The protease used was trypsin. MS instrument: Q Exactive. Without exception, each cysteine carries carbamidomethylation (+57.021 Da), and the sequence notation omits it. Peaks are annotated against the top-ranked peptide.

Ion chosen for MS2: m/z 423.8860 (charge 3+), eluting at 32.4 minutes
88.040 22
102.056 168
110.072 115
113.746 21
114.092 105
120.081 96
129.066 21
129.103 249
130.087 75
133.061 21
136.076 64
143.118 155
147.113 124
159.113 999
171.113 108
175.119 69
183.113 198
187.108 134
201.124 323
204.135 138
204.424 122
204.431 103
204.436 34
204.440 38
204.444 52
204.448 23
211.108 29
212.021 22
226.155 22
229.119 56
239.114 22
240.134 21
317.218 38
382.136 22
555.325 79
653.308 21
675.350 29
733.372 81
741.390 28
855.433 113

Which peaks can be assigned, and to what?
- y1 +K, 147.113
- y2 +G, 204.135
- y3 +I, 317.218
- y3++, 159.113
- y5 +TH, 555.325
- y7 +GE, 741.390
- y8 +N, 855.433
- b2 +SV, 187.108
- y1-H2O, 129.103
- y1-NH3, 130.087
- internal IG-CO, 143.118
- internal IG, 171.113
- internal VE-CO, 201.124
- internal VE-H2O, 211.108
- internal VE, 229.119
- internal TH, 239.114
- imm E, 102.056
- imm H, 110.072

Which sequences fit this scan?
{"SVEVNGETHIGK": 0.99}

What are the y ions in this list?
y1, y2, y3, y5, y7 and y8.

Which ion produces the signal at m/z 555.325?
The peak at m/z 555.325 is assigned to y5, which represents the last 5 residues (THIGK), charge 1+.

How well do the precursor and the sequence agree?
Referenced to the computed m/z of 423.8860, the error is +0.1 ppm.

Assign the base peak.
Identity of m/z 159.113: y3++ - the last 3 residues (IGK), charge 2+.